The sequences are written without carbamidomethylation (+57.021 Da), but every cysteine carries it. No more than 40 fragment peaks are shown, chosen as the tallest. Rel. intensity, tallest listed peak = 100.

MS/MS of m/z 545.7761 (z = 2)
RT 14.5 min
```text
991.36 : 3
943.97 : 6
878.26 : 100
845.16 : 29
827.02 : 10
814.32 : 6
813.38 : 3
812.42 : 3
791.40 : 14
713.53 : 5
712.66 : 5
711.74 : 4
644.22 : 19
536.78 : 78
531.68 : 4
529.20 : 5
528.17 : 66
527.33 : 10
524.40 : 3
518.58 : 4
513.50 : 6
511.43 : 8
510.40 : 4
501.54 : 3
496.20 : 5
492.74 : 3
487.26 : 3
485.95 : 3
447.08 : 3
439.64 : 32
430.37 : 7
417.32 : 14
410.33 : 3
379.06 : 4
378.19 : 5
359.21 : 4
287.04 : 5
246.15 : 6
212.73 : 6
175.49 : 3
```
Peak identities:
ion	m/z
y2	246.15
y6	644.22
y7	791.40
y8	878.26
y8++	439.64
y9	991.36
y9++	496.20
b4	447.08
b8	845.16
b8-H2O	827.02
prec-H2O++	536.78
ID: VLSM(ox)GPEDVK
Match confidence: 99%
Modifications: oxidation on M4
Formula: C46H79N11O17S
Calculated mass: 1089.5376 Da
Mass error: +0.0 ppm
Share of listed intensity explained: 59%
Cleavages seen: 5 of 9
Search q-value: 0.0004
Organism: Trichococcus patagoniensis
Neutral mass: 1089.538 Da
Residues whose order the peaks leave open: G5-D8, V9-K10

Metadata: The sample under study is from Trichococcus patagoniensis. Conditions of this sample: strain: DSM 18806T; material: cells; treatment: growth at 30 °C; extract: French press lysate, in-gel tryptic digest; fraction: gel slice c. Enzyme: trypsin. Fragmentation by CID; spectra measured on LTQ Orbitrap. Fragments were measured at unit resolution, so match them within 0.5 m/z.